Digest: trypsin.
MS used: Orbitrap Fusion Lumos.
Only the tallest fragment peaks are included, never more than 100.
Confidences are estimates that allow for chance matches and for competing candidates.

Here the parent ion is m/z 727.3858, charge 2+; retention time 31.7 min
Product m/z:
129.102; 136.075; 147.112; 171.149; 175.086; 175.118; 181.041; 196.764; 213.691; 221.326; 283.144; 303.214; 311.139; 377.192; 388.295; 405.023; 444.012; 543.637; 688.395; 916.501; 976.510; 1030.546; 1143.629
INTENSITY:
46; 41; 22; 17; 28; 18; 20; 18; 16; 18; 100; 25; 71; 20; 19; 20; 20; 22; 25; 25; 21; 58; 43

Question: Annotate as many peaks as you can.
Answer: {"y1-H2O": 129.10, "imm(Y)": 136.08, "y1": 147.11, "a2": 283.14, "b2": 311.14, "y6": 688.40, "y8": 916.50, "y9": 1030.55, "y10": 1143.63}

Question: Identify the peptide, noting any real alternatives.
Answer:
1. YFINEVNADKIK | near certain, 99%

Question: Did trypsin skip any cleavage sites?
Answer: The enzyme failed to cut after K10, giving a count of 1.

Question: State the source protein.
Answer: Hypothetical lipoprotein (Fjoh_3270, A5FET1), residues 121 to 132.

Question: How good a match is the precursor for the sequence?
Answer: Computed m/z 727.3879, giving -2.9 ppm error.

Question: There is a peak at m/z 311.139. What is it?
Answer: m/z 311.139 is assigned as b2, that is, the first 2 residues (YF), charge 1+.